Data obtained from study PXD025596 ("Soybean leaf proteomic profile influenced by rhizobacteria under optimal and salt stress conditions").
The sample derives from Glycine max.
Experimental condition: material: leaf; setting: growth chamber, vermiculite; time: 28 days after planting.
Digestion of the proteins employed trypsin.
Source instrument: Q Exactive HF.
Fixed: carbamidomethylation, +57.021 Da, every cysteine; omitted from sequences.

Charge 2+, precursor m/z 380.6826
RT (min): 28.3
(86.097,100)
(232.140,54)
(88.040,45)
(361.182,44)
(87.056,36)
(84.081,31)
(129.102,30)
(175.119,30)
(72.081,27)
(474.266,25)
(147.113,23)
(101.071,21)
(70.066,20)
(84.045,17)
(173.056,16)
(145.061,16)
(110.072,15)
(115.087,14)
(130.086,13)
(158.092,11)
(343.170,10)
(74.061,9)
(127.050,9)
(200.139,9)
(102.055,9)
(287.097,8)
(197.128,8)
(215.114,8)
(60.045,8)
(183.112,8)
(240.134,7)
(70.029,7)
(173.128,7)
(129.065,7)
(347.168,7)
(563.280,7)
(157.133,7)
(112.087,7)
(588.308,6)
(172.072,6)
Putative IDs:
1) DGNIEGR | 0.99
Calculated mass: 759.3511 Da | Intensity explained: 60% | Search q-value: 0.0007 | Stretches of unproven order: D1-G2
Assigned peaks: 84.045 imm(E-H2O) | 86.097 imm(L/I) | 87.056 imm(N) | 88.040 a1 | 102.055 imm(E) | 112.087 imm(R-NH3) | 145.061 a2 | 158.092 y1-NH3 | 172.072 GN internal | 173.056 b2 | 175.119 y1 | 215.114 y2-NH3 | 232.140 y2 | 287.097 b3 | 343.170 y3-H2O | 361.182 y3 | 474.266 y4 | 588.308 y5